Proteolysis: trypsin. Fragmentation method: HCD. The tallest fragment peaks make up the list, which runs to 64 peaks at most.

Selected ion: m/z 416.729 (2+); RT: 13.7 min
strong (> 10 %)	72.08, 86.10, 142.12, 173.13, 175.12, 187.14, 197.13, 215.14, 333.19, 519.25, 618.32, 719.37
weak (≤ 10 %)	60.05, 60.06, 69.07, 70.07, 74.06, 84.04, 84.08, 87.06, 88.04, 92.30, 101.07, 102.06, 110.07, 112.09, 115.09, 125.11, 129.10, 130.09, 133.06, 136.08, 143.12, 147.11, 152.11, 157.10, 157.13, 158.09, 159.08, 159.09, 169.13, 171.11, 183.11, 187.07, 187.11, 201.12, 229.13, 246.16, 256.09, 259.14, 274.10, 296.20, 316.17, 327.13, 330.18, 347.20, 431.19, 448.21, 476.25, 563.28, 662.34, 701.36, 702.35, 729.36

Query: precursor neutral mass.
It comes to 831.443 Da, via (m/z − 1.00728) × 2.

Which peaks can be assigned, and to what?
| m/z | ion |
|---|---|
| 175.12 | y1 +R |
| 246.16 | y2 +A |
| 333.19 | y3 +S |
| 448.21 | y4 +D |
| 519.25 | y5 +A |
| 618.32 | y6 +V |
| 719.37 | y7 +T |
| 215.14 | b2 +LT |
| 158.09 | y1-NH3 |
| 229.13 | y2-NH3 |
| 431.19 | y4-NH3 |
| 701.36 | y7-H2O |
| 702.35 | y7-NH3 |
| 197.13 | b2-H2O |
| 296.20 | b3-H2O |
| 187.14 | a2 |
| 143.12 | VA-CO internal |
| 159.08 | SA internal |
| 171.11 | VA internal |
| 173.13 | TV-CO internal |
| 183.11 | TV-H2O internal |
| 187.07 | AD internal |
| 201.12 | TV internal |
| 256.09 | ADS-H2O internal |
| 274.10 | ADS internal |
| 60.05 | immonium S |
| 72.08 | immonium V |
| 74.06 | immonium T |
| 86.10 | immonium L/I |
| 88.04 | immonium D |
| 112.09 | immonium R-NH3 |

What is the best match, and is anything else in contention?
LTVADSAR 0.99

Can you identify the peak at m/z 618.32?
m/z 618.32 is labelled y6, which refers to the last 6 residues (VADSAR), charge 1+.

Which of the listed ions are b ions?
b2.

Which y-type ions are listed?
y1, y2, y3, y4, y5, y6 and y7.